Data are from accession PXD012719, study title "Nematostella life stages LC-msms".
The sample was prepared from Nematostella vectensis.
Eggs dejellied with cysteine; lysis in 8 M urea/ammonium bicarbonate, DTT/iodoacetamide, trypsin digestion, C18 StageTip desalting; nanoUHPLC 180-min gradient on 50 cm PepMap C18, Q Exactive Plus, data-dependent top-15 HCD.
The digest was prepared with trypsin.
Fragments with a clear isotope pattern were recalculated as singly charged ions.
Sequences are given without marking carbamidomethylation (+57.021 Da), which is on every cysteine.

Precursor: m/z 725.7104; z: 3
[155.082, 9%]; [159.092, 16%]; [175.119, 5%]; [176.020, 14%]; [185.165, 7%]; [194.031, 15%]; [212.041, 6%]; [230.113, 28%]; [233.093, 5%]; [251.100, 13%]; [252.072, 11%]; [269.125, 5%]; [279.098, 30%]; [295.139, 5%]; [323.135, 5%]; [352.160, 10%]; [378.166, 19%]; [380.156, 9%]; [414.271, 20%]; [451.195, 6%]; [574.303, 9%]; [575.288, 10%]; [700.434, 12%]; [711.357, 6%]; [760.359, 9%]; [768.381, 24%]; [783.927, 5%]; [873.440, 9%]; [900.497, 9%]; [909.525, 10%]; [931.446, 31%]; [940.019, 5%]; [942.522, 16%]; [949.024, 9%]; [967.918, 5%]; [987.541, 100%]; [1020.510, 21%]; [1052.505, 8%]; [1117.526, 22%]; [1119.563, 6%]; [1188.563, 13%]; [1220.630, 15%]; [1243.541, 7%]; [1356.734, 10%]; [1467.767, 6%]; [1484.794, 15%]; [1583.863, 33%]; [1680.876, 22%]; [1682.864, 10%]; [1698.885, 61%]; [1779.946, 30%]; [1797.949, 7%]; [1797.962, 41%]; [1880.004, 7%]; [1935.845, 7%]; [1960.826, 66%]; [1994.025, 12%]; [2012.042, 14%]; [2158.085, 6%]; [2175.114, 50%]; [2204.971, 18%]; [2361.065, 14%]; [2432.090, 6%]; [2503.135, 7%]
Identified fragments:
175.119  y1
942.522  y7
1356.734  y11
1484.794  y12
1583.863  y13
1698.885  y14
1797.962  y15
949.024  y16^2+
2012.042  y17
279.098  b2
378.166  b3
1467.767  y12-NH3
783.927  y13-NH3^2+
1680.876  y14-H2O
1779.946  y15-H2O
1880.004  y16-NH3
940.019  y16-H2O^2+
251.100  a2
2175.114  p
Matches:
1. YDVVDVQVISDRETQRPR: 0.99
Chemical formula: C92H151N29O32 | Monoisotopic mass: 2174.1080 Da | Error: +0.6 ppm | Bond coverage: 9 of 17 | Source protein: Serine/arginine-rich splicing factor 2 (NEMVEDRAFT_v1g172093, A7SMB0) | Neutral mass: 2174.109 Da | Residues the ladder does not order: V8-D11, R12-P17